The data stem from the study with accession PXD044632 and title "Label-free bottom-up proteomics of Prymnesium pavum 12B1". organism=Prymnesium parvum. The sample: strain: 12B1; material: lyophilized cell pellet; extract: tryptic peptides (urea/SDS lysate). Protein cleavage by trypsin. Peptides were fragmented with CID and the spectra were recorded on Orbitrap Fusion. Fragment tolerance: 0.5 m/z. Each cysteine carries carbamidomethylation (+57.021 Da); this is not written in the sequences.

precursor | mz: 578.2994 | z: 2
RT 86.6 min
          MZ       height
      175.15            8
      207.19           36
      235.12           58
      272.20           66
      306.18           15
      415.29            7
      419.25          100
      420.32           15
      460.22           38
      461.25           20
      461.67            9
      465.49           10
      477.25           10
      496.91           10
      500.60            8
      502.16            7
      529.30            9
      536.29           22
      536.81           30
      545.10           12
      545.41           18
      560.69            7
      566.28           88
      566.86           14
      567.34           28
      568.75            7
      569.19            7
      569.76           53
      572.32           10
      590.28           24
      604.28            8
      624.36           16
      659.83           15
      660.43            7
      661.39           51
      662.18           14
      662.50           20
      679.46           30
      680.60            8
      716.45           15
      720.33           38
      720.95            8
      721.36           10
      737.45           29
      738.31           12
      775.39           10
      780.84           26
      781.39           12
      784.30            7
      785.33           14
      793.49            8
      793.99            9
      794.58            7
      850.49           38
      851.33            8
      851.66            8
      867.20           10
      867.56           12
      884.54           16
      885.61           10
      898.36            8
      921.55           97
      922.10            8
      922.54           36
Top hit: YAAGNIFFPR (0.99)
Mods: none | Error: -2.6 ppm | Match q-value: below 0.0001 | Taxon: Prymnesium parvum | Residues whose order the peaks leave open: none
Fragment ions:
- y1, 175.15
- a2, 207.19
- b2, 235.12
- y2, 272.20
- b3, 306.18
- y3, 419.25
- y3 M+1, 420.32
- b5-NH3, 460.22
- b5, 477.25
- y9++, 496.91
- y4, 566.28
- p-H2O++, 569.76
- b6-H2O, 572.32
- b6, 590.28
- y5, 679.46
- y5 M+1, 680.60
- b7-NH3, 720.33
- b7, 737.45
- b7 M+1, 738.31
- y6, 793.49
- y7, 850.49
- y7 M+1, 851.33
- b8, 884.54
- b8 M+1, 885.61
- y8, 921.55